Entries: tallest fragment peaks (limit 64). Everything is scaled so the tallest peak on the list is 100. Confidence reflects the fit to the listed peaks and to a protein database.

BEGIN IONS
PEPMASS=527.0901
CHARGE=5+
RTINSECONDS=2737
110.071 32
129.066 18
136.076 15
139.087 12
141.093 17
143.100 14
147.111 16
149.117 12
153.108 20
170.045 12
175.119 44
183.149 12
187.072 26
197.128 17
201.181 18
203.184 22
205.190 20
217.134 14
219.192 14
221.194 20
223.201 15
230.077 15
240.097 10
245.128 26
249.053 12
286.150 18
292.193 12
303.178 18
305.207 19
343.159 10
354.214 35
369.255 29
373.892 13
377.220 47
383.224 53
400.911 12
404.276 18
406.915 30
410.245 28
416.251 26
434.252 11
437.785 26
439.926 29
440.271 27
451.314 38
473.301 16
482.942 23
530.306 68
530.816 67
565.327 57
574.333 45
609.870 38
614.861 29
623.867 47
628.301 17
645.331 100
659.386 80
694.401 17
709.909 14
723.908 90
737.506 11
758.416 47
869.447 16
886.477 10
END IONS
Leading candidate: [+304.2054]-K[+304.2054]HADSVAELGEQIDNLQR (confident, 99%)
Modifications: an iTRAQ 8-plex tag on the N-terminus and an iTRAQ 8-plex tag on K1
Formula: C98[13C]14H187N33[15N]2O37
Calculated monoisotopic mass: 2630.4238 Da
Intensity explained: 63%
Marked peaks: H immonium at 110.071, y(1)+ at 175.119, AD internal at 187.072, DN internal at 230.077, y(2)-NH3+ at 286.150, b(2)+++ at 292.193, y(2)+ at 303.178, IDN internal at 343.159, b(4)+++ at 354.214, b(1)++ at 369.255, b(5)+++ at 383.224, b(6)+++ at 416.251, b(2)++ at 437.785, b(7)+++ at 439.926, b(3)++ at 473.301, b(8)+++ at 482.942, y(4)+ at 530.306, b(4)++ at 530.816, b(5)-H2O++ at 565.327, b(5)++ at 574.333, b(6)-H2O++ at 614.861, b(6)++ at 623.867, y(5)-NH3+ at 628.301, y(5)+ at 645.331, b(7)++ at 659.386, b(8)++ at 723.908, b(1)+ at 737.506, y(6)+ at 758.416, y(7)-NH3+ at 869.447, y(7)+ at 886.477

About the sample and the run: The sample was sourced from Sus scrofa domesticus. The sample: run type: fraction series; strain: Duroc x Landrace x Large White crossbred; material: longissimus dorsi skeletal muscle; multiplexed diets: control (1.31% lysine), lysine deficiency (0.83% lysine), lysine rescue, pooled reference; fraction: 12. Protein cleavage by trypsin. The peptide ions were fragmented by HCD; the mass spectrometer was Orbitrap Fusion.